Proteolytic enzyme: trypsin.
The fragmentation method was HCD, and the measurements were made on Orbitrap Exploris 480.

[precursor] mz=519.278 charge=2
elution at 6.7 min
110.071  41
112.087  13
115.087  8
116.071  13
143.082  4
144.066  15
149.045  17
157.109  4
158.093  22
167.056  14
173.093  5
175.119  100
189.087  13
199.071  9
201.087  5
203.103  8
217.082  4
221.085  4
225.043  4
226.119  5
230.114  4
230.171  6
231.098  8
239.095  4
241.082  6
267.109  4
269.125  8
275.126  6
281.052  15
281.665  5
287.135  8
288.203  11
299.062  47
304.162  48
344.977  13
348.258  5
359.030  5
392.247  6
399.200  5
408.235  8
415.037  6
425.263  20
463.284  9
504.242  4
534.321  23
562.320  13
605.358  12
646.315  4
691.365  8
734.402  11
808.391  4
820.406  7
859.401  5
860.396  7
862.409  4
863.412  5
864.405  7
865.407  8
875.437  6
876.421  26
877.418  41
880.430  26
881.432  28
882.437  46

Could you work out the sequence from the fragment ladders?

The neutral mass calculated from the precursor m/z 519.278 and charge 2+ is 1036.541 Da.

y ladder (C-terminus first), start = water + proton (19.018):
y1 175.119: +156.101 = R
y2 304.162: +129.043 = E
y4 504.242: +200.080 = tentatively A + E, order unknown
y6 646.315: +142.073 = maybe A + A
What remains between the final y ion and the whole peptide (MH+)? 391.23 = S with the terminal +304.21

We read the b series from the N-terminus, starting from a proton (1.007):
b1 392.247: +391.240 = S with the terminal +304.21
b2 463.284: +71.037 = A
b3 534.321: +71.037 = A
b4 605.358: +71.037 = A
b5 734.402: +129.044 = E
From the last b ion up to MH+ less water: 285.14 = tentatively E + R, or V + W, order unknown

This spectrum was matched to (tmtpro)-SAAAEER, which has a computed mass of 1036.547 Da.

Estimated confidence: 99%
Annotation: immonium R-NH3 = 112.087, y1-H2O = 157.109, y1-NH3 = 158.093, y1 = 175.119, y2-NH3 = 287.135, y2 = 304.162, b1 = 392.247, b2 = 463.284, y4 = 504.242, b3 = 534.321, b4 = 605.358, y6 = 646.315, b5 = 734.402